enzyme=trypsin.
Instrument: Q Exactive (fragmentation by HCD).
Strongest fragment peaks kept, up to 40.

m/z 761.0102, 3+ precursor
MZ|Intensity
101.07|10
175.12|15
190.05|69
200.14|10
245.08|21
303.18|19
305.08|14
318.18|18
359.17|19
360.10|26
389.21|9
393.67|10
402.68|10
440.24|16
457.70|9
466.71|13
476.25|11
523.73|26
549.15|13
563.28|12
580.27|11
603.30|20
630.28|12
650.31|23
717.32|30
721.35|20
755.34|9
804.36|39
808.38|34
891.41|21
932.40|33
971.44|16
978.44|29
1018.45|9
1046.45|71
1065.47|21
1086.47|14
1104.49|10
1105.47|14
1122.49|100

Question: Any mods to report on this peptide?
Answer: Negative.

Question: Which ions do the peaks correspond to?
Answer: 175.12 (y1), 303.18 (y2), 440.24 (y3), 603.30 (y4), 891.41 (y7), 978.44 (y8), 1065.47 (y9), 1122.49 (y10), 359.17 (b3), 630.28 (b6), 932.40 (b9), 466.71 (b9(2+)), 1046.45 (b10), 523.73 (b10(2+)), 580.27 (b11(2+)), 1104.49 (y10-18), 1105.47 (y10-17), 393.67 (b8-18(2+)), 457.70 (b9-18(2+)), 1018.45 (a10), 755.34 (p-17(3+)), 101.07 (imm. Q)

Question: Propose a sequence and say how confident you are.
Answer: SDRPSSSSQNIGSSSSNYHQR
How sure: near certain
Runners-up: none

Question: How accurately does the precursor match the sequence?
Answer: The deviation from the calculated m/z of 761.0111 is -1.2 ppm.

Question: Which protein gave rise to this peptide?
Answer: Ciz1 zinc finger protein, isoform A (Ciz1, Q9VT61), residues 128 to 148.